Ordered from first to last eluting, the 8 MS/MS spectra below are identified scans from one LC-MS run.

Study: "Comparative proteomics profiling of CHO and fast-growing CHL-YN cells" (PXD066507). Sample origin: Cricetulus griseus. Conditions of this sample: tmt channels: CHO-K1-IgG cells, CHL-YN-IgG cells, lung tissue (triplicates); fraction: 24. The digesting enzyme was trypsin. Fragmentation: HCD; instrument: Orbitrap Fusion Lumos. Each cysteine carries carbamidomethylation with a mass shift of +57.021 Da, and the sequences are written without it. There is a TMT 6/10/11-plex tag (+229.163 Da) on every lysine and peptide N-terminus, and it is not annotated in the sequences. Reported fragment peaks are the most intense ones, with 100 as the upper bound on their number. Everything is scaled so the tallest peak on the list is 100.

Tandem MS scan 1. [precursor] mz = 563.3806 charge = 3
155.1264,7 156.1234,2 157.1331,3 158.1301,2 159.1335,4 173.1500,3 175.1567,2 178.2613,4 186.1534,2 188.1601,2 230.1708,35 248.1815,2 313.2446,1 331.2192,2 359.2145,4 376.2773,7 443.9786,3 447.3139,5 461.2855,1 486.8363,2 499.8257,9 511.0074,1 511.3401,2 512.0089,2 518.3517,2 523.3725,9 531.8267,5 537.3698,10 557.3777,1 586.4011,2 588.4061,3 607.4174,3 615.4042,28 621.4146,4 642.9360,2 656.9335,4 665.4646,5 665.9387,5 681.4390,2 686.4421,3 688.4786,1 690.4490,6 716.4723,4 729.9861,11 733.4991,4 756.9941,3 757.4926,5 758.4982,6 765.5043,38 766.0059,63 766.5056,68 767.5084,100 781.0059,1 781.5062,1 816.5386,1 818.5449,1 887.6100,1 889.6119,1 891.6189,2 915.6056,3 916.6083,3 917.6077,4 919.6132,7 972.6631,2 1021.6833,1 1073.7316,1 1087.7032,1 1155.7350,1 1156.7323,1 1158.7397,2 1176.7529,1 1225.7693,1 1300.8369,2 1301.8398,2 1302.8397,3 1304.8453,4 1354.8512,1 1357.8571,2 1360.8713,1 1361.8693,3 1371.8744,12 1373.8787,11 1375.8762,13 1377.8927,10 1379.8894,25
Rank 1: EKKPAAK
ID confidence: probable
Close rivals: none
Observed mass: 1687.120 Da
Fragment matches: 230.1708 -> intact tag, 331.2192 -> a1, 359.2145 -> b1, 376.2773 -> y1, 443.9786 -> y6³⁺, 447.3139 -> y2, 486.8363 -> y5²⁺, 518.3517 -> y3, 537.3698 -> b3²⁺, 557.3777 -> precursor-H2O³⁺, 615.4042 -> y4, 621.4146 -> b5²⁺, 656.9335 -> b6²⁺, 665.4646 -> y6²⁺, 688.4786 -> a2, 716.4723 -> b2, 972.6631 -> y5, 1073.7316 -> b3

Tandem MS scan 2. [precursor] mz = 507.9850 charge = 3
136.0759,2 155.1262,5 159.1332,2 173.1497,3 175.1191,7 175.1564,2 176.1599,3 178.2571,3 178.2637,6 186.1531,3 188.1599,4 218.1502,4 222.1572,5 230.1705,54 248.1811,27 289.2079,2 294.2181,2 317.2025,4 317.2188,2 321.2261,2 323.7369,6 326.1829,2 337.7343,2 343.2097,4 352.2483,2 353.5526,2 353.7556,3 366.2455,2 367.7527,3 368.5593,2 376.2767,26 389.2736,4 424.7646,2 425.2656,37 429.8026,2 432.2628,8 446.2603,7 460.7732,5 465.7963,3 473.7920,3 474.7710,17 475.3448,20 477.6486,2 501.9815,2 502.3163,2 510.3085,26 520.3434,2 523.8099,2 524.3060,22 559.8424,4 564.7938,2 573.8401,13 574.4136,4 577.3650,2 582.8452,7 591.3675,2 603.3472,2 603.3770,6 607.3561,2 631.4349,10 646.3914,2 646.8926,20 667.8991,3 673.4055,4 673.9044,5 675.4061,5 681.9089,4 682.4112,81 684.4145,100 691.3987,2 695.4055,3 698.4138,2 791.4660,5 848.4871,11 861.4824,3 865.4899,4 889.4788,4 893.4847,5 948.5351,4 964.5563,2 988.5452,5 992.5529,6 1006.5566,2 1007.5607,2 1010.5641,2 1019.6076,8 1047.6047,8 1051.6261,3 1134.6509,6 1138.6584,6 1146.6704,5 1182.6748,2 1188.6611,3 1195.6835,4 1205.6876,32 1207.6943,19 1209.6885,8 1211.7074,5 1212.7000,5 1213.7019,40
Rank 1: SKGCGVVK
ID confidence: confident
Close rivals: none
Observed mass: 1520.933 Da
Fragment matches: 230.1705 -> intact tag, 289.2079 -> a1, 317.2025 -> b1, 337.7343 -> b2²⁺, 366.2455 -> b3²⁺, 376.2767 -> y1, 446.2603 -> b4²⁺, 474.7710 -> b5²⁺, 475.3448 -> y2, 501.9815 -> precursor-H2O³⁺, 502.3163 -> precursor-H2O³⁺ isotope, 524.3060 -> b6²⁺, 573.8401 -> b7²⁺, 574.4136 -> y3, 603.3770 -> y7²⁺, 631.4349 -> y4, 791.4660 -> y5, 848.4871 -> y6, 948.5351 -> b5, 1019.6076 -> a6, 1047.6047 -> b6, 1146.6704 -> b7

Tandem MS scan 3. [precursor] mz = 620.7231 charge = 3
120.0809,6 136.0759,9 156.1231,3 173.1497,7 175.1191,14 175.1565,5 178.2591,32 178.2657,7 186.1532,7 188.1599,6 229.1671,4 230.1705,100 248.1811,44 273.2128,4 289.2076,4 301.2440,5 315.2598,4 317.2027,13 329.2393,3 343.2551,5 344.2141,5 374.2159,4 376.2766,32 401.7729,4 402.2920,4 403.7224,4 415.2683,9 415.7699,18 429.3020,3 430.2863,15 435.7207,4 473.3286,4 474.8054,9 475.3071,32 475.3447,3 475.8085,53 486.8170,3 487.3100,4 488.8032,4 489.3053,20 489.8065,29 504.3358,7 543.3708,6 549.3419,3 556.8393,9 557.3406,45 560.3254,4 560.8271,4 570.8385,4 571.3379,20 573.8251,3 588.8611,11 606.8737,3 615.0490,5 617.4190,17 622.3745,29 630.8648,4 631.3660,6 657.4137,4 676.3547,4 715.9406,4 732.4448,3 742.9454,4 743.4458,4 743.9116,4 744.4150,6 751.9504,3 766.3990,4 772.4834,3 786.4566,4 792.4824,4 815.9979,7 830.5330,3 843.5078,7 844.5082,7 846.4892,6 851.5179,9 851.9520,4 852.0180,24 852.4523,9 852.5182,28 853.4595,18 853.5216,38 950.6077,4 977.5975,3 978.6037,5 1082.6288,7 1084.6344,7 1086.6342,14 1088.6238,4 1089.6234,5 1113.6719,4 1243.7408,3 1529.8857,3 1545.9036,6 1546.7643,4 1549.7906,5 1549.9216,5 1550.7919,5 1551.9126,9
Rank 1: SLINKNDLQK
ID confidence: confident
Close rivals: none
Observed mass: 1859.147 Da
Fragment matches: 230.1705 -> intact tag, 289.2076 -> a1, 317.2027 -> b1, 376.2766 -> y1, 402.2920 -> a2, 430.2863 -> b2, 487.3100 -> y2-NH3, 504.3358 -> y2, 543.3708 -> b3, 615.0490 -> precursor-NH3³⁺, 617.4190 -> y3, 622.3745 -> b7²⁺, 657.4137 -> b4, 715.9406 -> y8²⁺, 732.4448 -> y4, 742.9454 -> b9²⁺, 743.4458 -> b9²⁺ isotope, 772.4834 -> y9²⁺, 846.4892 -> y5, 1243.7408 -> b7

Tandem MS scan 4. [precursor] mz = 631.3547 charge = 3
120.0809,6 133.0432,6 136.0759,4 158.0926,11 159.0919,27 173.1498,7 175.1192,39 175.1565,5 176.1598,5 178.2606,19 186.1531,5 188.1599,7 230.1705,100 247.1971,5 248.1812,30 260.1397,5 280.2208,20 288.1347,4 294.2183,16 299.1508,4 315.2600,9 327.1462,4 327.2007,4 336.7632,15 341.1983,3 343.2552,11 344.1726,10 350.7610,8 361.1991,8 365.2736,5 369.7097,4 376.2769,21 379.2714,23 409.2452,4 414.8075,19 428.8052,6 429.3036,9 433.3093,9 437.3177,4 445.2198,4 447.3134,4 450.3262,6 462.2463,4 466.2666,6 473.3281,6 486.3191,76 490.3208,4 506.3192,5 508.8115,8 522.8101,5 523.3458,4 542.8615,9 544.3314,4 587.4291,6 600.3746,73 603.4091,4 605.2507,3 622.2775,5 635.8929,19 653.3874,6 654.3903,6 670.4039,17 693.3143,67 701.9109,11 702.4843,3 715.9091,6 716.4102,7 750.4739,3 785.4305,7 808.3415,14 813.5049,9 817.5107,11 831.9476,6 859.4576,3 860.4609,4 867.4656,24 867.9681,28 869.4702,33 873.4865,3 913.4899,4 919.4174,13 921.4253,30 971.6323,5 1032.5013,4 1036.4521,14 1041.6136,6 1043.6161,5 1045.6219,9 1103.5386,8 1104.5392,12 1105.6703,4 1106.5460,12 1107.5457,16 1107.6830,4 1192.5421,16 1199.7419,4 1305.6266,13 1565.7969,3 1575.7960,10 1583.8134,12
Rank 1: KLGVDLDACTWR
ID confidence: confident
Close rivals: none
Observed mass: 1891.042 Da
Fragment matches: 133.0432 -> C(cam) immonium, 158.0926 -> y1-NH3, 159.0919 -> W immonium, 175.1192 -> y1, 230.1705 -> intact tag, 260.1397 -> int(TW-CO), 288.1347 -> int(TW), 294.2183 -> b1²⁺, 344.1726 -> y2-NH3, 350.7610 -> b2²⁺, 361.1991 -> y2, 379.2714 -> b3²⁺, 428.8052 -> b4²⁺, 445.2198 -> y3-NH3, 462.2463 -> y3, 486.3191 -> b5²⁺, 542.8615 -> b6²⁺, 587.4291 -> b1, 600.3746 -> b7²⁺, 605.2507 -> y4-NH3, 622.2775 -> y4, 635.8929 -> b8²⁺, 693.3143 -> y5, 715.9091 -> b9²⁺, 716.4102 -> b9²⁺ isotope, 808.3415 -> y6, 921.4253 -> y7, 971.6323 -> b5, 1036.4521 -> y8, 1192.5421 -> y10, 1199.7419 -> b7, 1305.6266 -> y11

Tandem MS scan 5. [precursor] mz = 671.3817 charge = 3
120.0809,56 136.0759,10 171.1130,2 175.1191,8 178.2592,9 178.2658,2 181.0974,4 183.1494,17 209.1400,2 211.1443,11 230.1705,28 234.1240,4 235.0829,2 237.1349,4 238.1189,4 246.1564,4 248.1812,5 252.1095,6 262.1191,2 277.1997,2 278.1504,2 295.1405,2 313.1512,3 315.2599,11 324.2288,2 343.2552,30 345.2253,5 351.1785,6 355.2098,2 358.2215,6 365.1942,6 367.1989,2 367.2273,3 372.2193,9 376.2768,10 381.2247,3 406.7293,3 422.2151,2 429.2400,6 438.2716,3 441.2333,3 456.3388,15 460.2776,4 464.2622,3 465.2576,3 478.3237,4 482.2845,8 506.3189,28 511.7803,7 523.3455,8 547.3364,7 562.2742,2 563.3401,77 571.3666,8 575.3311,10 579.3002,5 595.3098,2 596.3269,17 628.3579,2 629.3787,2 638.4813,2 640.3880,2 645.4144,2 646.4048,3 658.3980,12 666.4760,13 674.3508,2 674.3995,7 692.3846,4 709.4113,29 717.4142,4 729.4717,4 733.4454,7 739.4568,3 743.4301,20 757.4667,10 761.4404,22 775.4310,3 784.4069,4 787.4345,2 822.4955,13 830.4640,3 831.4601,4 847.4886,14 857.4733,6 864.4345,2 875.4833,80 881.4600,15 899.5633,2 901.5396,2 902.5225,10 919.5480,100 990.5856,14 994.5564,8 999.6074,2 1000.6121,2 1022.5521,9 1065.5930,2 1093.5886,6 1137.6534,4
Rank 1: LYGPTNFAPIINHVAR
ID confidence: confident
Close rivals: none
Protein's organism: Cricetulus griseus; Observed mass: 2011.123 Da
Fragment matches: 120.0809 -> F immonium, 136.0759 -> Y immonium, 171.1130 -> int(VA), 175.1191 -> y1, 183.1494 -> int(PI-CO), 209.1400 -> int(HV-CO), 211.1443 -> int(PI), 230.1705 -> intact tag, 234.1240 -> int(NF-CO), 237.1349 -> int(HV), 246.1564 -> y2, 252.1095 -> int(NH), 262.1191 -> int(NF), 295.1405 -> int(PTN-H2O), 313.1512 -> int(PTN), 315.2599 -> a1, 324.2288 -> int(PII), 343.2552 -> b1, 345.2253 -> y3, 351.1785 -> int(NHV), 355.2098 -> y6²⁺, 365.1942 -> int(INH), 422.2151 -> int(NHVA), 438.2716 -> int(PIIN), 460.2776 -> y8²⁺, 464.2622 -> int(INHV), 465.2576 -> y4-NH3, 478.3237 -> a2, 482.2845 -> y4, 506.3189 -> b2, 563.3401 -> b3, 575.3311 -> int(PIINH), 579.3002 -> y5-NH3, 596.3269 -> y5, 674.3995 -> int(PIINHV), 692.3846 -> y6-NH3, 709.4113 -> y6, 733.4454 -> a5, 743.4301 -> b5-H2O, 761.4404 -> b5, 822.4955 -> y7, 847.4886 -> a6, 857.4733 -> b6-H2O, 875.4833 -> b6, 902.5225 -> y8-NH3, 919.5480 -> y8, 990.5856 -> y9, 994.5564 -> a7, 1022.5521 -> b7, 1065.5930 -> a8, 1093.5886 -> b8, 1137.6534 -> y10

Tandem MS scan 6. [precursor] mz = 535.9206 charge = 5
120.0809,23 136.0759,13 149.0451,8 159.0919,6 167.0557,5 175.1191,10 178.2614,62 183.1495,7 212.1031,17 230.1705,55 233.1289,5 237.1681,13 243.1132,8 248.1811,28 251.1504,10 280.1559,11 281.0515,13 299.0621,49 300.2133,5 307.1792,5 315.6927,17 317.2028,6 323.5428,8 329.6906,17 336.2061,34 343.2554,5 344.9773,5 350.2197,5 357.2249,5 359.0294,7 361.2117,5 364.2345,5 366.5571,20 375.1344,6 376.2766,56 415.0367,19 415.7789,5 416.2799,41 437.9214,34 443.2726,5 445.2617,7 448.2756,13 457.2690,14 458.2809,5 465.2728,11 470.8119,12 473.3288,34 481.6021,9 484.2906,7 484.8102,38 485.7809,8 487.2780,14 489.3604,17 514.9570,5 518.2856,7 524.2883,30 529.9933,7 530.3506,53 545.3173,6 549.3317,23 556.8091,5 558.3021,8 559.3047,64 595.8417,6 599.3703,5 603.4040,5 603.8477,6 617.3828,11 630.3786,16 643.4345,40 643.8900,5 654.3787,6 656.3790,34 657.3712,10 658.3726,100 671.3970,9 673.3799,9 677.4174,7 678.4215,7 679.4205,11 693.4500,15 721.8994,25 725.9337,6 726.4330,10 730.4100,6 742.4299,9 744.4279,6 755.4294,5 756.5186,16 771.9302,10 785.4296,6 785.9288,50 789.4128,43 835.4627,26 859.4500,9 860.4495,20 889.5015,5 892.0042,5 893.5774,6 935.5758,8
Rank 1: MIKHEVDMQVLHLLGPK
ID confidence: confident
Close rivals: none
Observed mass: 2674.567 Da
Fragment matches: 230.1705 -> intact tag, 237.1681 -> y2²⁺, 323.5428 -> b4³⁺, 350.2197 -> int(VLH), 361.2117 -> b1, 364.2345 -> int(LHL), 366.5571 -> b5³⁺, 375.1344 -> int(DMQ), 376.2766 -> y1, 416.2799 -> b3²⁺, 437.9214 -> b7³⁺, 473.3288 -> y2, 481.6021 -> b8³⁺, 484.8102 -> b4²⁺, 524.2883 -> b9³⁺, 530.3506 -> y3, 549.3317 -> b5²⁺, 643.4345 -> y4, 656.3790 -> b7²⁺, 721.8994 -> b8²⁺, 756.5186 -> y5, 785.9288 -> b9²⁺, 835.4627 -> b10²⁺, 892.0042 -> b11²⁺, 893.5774 -> y6

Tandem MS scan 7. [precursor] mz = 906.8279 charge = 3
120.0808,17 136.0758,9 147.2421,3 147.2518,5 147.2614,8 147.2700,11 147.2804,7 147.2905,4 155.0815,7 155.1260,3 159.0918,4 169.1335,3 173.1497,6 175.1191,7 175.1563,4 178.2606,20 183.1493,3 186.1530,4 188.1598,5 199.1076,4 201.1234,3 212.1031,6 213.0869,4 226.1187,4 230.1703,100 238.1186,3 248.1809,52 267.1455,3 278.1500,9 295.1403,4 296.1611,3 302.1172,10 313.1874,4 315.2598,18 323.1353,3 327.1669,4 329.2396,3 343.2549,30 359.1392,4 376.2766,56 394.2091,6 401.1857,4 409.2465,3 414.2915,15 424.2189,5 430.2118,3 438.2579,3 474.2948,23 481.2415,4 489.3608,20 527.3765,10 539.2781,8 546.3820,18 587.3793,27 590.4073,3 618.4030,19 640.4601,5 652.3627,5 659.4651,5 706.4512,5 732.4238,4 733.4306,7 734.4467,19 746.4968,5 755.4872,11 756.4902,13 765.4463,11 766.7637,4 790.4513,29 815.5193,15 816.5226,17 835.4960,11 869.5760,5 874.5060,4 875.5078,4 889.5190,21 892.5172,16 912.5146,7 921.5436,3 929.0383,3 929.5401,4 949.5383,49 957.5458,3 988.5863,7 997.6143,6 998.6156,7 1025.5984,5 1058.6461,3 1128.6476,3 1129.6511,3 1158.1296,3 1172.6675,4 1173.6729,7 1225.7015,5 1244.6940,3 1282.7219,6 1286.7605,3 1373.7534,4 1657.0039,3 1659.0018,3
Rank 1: IMLFTGGPPTQGPGM[+15.9949]VVGDELK
ID confidence: confident
Close rivals: none
Observed mass: 2717.462 Da
Fragment matches: 120.0808 -> F immonium, 212.1031 -> int(GGP), 230.1703 -> intact tag, 278.1500 -> int(PPT-H2O), 296.1611 -> int(PPT), 302.1172 -> int(PGM[+15.9949]), 315.2598 -> a1, 327.1669 -> int(PTQ), 343.2549 -> b1, 359.1392 -> int(GPGM[+15.9949]), 376.2766 -> y1, 401.1857 -> int(PGM[+15.9949]V), 424.2189 -> int(PPTQ), 474.2948 -> b2, 481.2415 -> int(PPTQG), 489.3608 -> y2, 587.3793 -> b3, 618.4030 -> y3, 706.4512 -> a4, 733.4306 -> y4, 734.4467 -> b4, 790.4513 -> y5, 835.4960 -> b5, 874.5060 -> b6-H2O, 875.5078 -> b6-H2O isotope, 889.5190 -> y6, 892.5172 -> b6, 921.5436 -> a7, 949.5383 -> b7, 988.5863 -> y7, 1128.6476 -> y9-CH4SO, 1129.6511 -> y9-CH4SO isotope, 1225.7015 -> y10-CH4SO, 1244.6940 -> b10, 1282.7219 -> y11-CH4SO

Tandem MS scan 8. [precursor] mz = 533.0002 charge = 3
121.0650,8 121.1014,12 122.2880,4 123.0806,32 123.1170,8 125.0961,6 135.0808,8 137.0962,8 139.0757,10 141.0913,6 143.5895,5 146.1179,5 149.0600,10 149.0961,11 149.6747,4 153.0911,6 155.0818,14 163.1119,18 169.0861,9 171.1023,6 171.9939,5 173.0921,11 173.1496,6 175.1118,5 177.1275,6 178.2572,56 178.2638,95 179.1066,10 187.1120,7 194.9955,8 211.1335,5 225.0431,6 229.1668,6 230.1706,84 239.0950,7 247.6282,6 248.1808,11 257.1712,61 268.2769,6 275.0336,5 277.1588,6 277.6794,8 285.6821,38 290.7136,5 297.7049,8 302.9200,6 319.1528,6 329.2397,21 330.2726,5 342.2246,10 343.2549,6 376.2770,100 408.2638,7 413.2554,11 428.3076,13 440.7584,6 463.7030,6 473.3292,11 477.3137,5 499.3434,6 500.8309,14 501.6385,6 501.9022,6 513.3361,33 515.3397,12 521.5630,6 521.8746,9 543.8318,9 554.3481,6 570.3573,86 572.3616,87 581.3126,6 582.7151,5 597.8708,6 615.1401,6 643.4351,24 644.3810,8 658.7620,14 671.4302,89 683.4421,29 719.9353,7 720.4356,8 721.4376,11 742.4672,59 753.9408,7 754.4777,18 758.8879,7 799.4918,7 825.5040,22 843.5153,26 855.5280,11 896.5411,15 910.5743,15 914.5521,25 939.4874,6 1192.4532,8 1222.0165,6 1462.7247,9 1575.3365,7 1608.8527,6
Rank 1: VVSGVATALGHK
ID confidence: confident
Close rivals: none
Observed mass: 1595.979 Da
Fragment matches: 155.0818 -> int(AT-H2O), 173.0921 -> int(AT), 230.1706 -> intact tag, 257.1712 -> y2²⁺, 285.6821 -> y3²⁺, 329.2397 -> b1, 342.2246 -> y4²⁺, 376.2770 -> y1, 428.3076 -> b2, 513.3361 -> y2, 515.3397 -> b3, 554.3481 -> b4-H2O, 570.3573 -> y3, 572.3616 -> b4, 643.4351 -> a5, 671.4302 -> b5, 683.4421 -> y4, 742.4672 -> b6, 754.4777 -> y5, 825.5040 -> b7-H2O, 843.5153 -> b7, 855.5280 -> y6, 896.5411 -> b8-H2O, 914.5521 -> b8